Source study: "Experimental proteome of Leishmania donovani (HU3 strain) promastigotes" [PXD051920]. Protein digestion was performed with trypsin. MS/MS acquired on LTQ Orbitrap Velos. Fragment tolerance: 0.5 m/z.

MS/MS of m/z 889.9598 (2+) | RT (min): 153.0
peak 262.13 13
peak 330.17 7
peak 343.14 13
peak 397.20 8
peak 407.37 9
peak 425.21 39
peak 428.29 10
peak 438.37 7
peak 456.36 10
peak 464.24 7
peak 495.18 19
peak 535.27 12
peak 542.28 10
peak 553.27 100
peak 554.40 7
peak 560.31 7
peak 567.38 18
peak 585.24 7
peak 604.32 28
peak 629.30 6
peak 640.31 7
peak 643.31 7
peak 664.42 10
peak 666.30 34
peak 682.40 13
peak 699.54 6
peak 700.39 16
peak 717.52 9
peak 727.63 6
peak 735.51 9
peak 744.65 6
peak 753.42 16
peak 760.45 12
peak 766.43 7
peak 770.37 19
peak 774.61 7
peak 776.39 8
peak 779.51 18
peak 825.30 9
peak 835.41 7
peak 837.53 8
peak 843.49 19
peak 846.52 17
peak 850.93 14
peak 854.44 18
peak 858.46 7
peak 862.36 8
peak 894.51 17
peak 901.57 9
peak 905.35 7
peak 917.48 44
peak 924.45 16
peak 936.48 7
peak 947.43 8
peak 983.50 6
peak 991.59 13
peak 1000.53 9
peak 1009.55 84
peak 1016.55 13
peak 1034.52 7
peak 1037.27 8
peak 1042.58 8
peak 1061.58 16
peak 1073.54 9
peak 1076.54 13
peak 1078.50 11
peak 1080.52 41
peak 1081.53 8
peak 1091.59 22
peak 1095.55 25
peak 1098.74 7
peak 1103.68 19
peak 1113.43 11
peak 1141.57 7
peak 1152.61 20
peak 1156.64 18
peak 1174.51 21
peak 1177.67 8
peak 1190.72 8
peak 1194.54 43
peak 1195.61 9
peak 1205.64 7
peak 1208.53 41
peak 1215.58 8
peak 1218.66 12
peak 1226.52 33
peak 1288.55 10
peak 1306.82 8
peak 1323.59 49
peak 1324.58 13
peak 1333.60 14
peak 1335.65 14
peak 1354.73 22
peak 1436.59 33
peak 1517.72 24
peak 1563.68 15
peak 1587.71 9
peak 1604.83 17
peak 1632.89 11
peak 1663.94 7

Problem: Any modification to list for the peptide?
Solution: Negative.

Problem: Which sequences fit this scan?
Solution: GTALIENADDLIQYSR
Confidence in the match: 0.99
Next best: n/a

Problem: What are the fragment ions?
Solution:
ion	m/z
y2	262.13
b4	343.14
y3	425.21
a5	428.29
b5-H2O	438.37
b5	456.36
y4-H2O	535.27
y4	553.27
y4 M+1	554.40
b6-H2O	567.38
b6	585.24
y5	666.30
b7-NH3	682.40
b8-NH3	753.42
y13-H2O²⁺	766.43
b8	770.37
y6	779.51
y7	894.51
b10-NH3	983.50
b10	1000.53
y8	1009.55
y9	1080.52
y9 M+1	1081.53
b11-H2O	1095.55
b11	1113.43
y10-NH3	1177.67
y10	1194.54
y10 M+1	1195.61
b12-H2O	1208.53
b12	1226.52
y11	1323.59
y11 M+1	1324.58
b13	1354.73
y12	1436.59
b14	1517.72
b15-NH3	1587.71
b15	1604.83

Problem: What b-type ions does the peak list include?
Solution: b4, b5, b6, b8, b10, b11, b12, b13, b14 and b15.

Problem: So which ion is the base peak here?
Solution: m/z 553.27 is identified as y4, representing the last 4 residues (QYSR), charge 1+.